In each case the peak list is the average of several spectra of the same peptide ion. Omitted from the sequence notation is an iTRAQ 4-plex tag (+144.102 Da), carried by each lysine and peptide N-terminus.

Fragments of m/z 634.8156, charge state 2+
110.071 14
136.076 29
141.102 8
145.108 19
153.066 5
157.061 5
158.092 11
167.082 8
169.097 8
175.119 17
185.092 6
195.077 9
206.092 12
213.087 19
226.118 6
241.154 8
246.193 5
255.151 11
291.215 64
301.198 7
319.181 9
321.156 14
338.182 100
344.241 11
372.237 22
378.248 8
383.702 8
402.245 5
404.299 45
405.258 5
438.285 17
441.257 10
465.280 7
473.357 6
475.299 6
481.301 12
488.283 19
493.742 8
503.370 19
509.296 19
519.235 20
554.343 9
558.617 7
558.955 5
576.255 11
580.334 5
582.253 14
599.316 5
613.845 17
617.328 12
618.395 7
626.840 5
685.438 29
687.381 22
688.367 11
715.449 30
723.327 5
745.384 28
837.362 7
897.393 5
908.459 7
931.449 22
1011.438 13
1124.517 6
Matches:
- INSLDEDYR (prob. 99%)
Cleavages seen: 5 of 8
Peak annotations: immonium Y (136.076), tag ion (145.108), y1-NH3 (158.092), y1 (175.119), y2-NH3 (321.156), y2 (338.182), a2 (344.241), b2 (372.237), b3-H2O (441.257), b4-H2O (554.343), y4 (582.253), b5 (687.381), y7 (897.393), b7 (931.449), y8 (1011.438)

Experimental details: The sample under study is from Plasmodium falciparum. The experiment used HCD for fragmentation.